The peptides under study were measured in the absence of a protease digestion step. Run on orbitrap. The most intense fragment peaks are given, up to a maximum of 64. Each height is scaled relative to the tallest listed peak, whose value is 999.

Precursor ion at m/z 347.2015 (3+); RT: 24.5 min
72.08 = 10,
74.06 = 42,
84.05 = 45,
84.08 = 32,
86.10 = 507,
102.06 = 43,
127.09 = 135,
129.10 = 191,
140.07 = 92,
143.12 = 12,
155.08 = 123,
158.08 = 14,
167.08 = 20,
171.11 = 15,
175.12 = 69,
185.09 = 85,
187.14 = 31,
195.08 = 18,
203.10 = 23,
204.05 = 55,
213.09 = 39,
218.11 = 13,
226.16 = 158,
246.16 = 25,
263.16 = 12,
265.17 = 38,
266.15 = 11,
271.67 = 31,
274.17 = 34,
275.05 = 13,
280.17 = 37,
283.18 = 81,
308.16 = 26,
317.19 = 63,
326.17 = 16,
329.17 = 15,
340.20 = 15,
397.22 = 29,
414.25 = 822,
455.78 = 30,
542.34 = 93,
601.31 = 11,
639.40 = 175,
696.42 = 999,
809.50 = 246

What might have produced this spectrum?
{"ETLGPKPAAR": "almost certain, 99%"}

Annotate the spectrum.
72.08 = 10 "unassigned",
74.06 = 42 "imm. T",
84.05 = 45 "imm. E-H2O",
84.08 = 32 "imm. K-NH3",
86.10 = 507 "imm. L/I",
102.06 = 43 "a1",
127.09 = 135 "int. GP-CO",
129.10 = 191 "unassigned",
140.07 = 92 "unassigned",
143.12 = 12 "int. LG-CO",
155.08 = 123 "int. GP",
158.08 = 14 "unassigned",
167.08 = 20 "unassigned",
171.11 = 15 "int. LG",
175.12 = 69 "y1",
185.09 = 85 "unassigned",
187.14 = 31 "unassigned",
195.08 = 18 "unassigned",
203.10 = 23 "a2",
204.05 = 55 "unassigned",
213.09 = 39 "b2-H2O",
218.11 = 13 "unassigned",
226.16 = 158 "int. PK",
246.16 = 25 "y2",
263.16 = 12 "y5-NH3²⁺",
265.17 = 38 "unassigned",
266.15 = 11 "unassigned",
271.67 = 31 "y5²⁺",
274.17 = 34 "unassigned",
275.05 = 13 "unassigned",
280.17 = 37 "unassigned",
283.18 = 81 "int. GPK",
308.16 = 26 "unassigned",
317.19 = 63 "y3",
326.17 = 16 "b3-H2O",
329.17 = 15 "unassigned",
340.20 = 15 "y7-NH3²⁺",
397.22 = 29 "y4-NH3",
414.25 = 822 "y4",
455.78 = 30 "y9²⁺",
542.34 = 93 "y5",
601.31 = 11 "unassigned",
639.40 = 175 "y6",
696.42 = 999 "y7",
809.50 = 246 "y8"

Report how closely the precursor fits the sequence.
From the calculated m/z, 347.2013, an error of +0.5 ppm follows.

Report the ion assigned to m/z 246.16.
Identity of m/z 246.16: y2 - the last 2 residues (AR), charge 1+.